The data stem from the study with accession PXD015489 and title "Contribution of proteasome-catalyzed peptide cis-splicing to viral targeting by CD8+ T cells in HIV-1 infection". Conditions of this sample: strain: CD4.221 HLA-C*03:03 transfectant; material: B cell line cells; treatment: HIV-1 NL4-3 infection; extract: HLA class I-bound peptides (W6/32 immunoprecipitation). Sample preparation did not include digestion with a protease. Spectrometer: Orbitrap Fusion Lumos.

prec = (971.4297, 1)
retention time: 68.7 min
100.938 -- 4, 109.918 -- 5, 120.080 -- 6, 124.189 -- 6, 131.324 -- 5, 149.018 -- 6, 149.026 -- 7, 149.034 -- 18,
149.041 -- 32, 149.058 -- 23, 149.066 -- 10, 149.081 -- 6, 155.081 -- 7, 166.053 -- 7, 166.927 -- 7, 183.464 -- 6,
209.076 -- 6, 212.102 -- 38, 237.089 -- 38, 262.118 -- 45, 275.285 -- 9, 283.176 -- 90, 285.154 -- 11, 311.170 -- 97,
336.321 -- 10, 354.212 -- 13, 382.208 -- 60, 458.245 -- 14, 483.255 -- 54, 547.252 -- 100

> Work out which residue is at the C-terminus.
Methionine (M).

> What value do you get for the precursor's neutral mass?
The expression (m/z − 1.00728) × 1 evaluates to 970.422 Da.

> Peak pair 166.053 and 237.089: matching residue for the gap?
The distance between the peaks is 71.036, which fits the residue mass of alanine (A), 71.037.

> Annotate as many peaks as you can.
166.053: y1, 237.089: y2, 547.252: y6, 262.118: b2, 483.255: y6-CH4SO, 212.102: PGG internal, 285.154: GGVA internal, 311.170: PGGV internal, 382.208: PGGVA internal, 120.080: imm(F)

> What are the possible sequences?
FNYPGGVAM(+15.99)
Match confidence: 98%

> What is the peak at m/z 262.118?
m/z 262.118 represents b2, namely the first 2 residues (FN), charge 1+.